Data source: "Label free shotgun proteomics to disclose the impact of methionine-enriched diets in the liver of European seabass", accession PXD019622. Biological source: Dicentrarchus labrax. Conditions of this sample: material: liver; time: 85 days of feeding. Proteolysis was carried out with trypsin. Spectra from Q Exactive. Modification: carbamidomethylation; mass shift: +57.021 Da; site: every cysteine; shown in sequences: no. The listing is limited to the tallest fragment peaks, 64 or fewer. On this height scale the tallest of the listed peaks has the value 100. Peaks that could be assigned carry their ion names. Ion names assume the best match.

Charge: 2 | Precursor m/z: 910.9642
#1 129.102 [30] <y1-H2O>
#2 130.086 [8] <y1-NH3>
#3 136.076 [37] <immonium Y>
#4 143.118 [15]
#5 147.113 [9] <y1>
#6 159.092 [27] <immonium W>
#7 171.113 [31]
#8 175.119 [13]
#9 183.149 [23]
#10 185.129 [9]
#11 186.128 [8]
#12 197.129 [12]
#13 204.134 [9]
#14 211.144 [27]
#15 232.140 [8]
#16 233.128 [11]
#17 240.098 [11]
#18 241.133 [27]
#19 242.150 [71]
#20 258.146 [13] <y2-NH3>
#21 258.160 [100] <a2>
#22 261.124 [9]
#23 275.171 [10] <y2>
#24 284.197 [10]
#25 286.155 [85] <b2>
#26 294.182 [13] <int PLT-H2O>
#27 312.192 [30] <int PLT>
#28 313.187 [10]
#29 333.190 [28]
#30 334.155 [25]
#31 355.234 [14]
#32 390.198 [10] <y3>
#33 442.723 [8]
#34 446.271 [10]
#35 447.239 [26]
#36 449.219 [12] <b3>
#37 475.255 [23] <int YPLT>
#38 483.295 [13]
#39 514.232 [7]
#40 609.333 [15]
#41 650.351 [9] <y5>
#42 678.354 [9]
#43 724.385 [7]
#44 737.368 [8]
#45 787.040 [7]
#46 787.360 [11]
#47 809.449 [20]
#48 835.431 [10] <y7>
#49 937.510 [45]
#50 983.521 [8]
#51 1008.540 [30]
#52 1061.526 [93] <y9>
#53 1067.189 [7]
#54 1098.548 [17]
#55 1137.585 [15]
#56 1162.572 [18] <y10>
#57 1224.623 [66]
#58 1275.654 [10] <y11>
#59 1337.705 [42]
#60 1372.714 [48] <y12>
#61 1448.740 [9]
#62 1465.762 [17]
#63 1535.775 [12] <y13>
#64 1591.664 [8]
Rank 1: WVYPLTPEANFIDQK
Conf.: very strong
Lower-ranked matches: -
Calculated monoisotopic mass: 1819.9145 Da; Precursor error: -0.4 ppm; Bond coverage: 10 of 14; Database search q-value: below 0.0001; Protein: Translation initiation factor eIF2B subunit epsilon (eif2b5, A0A8C4I913); Observed mass: 1819.914 Da; Stretches of unproven order: W1-V2, P7-E8, A9-N10, F11-I12